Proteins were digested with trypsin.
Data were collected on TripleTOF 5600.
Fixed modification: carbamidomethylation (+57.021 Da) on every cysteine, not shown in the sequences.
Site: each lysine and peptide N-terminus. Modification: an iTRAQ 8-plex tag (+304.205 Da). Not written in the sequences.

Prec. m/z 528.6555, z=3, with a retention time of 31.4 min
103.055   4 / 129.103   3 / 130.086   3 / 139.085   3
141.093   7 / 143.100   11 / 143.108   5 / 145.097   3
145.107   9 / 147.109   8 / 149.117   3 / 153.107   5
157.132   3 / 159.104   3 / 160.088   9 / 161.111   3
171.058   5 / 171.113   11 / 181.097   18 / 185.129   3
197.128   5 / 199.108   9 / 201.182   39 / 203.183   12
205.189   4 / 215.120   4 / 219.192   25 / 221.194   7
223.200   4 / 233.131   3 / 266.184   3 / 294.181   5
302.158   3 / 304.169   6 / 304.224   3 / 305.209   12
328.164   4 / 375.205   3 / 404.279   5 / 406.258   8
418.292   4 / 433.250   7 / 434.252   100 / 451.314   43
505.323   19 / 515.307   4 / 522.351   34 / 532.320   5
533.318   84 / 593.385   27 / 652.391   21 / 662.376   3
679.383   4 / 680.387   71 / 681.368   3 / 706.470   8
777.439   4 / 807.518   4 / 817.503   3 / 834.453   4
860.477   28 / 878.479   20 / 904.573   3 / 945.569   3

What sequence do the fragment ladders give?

For precursor m/z 528.6555 and charge 3+: neutral mass 1582.945 Da.

Starting from water plus a proton (19.018), the y series reads from the C-terminus:
y1 451.314: +432.296 = K(+304.21)
y2 522.351: +71.037 = A
y3 593.385: +71.034 = A
y4 706.470: +113.085 = L/I
y5 807.518: +101.048 = T
y6 904.573: +97.055 = P
Difference between MH+ and the last y ion: 679.38 = an unassigned stretch

b ions, from the N-terminus, starting at a proton (1.007):
b1 434.252: +433.245 = E with the terminal +304.21
b2 533.318: +99.066 = V
b3 680.387: +147.069 = F
b4 777.439: +97.052 = P
b5 878.479: +101.040 = T

Sequence matched: EVFPTLAAK (theoretical mass 1582.954 Da). Telling L from I takes more than these masses.

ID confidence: 0.99
Ion assignments: y1 451.314 | y2 522.351 | y3 593.385 | y4 706.470 | y5 807.518 | y6 904.573 | b1 434.252 | b2 533.318 | b3 680.387 | b4 777.439 | b5 878.479 | b2-H2O 515.307 | b3-H2O 662.376 | b5-H2O 860.477 | a1 406.258 | a2 505.323 | a3 652.391 | int. LA-CO 157.132 | int. PT-H2O 181.097 | int. LA 185.129 | int. PT 199.108 | tag ion 305.209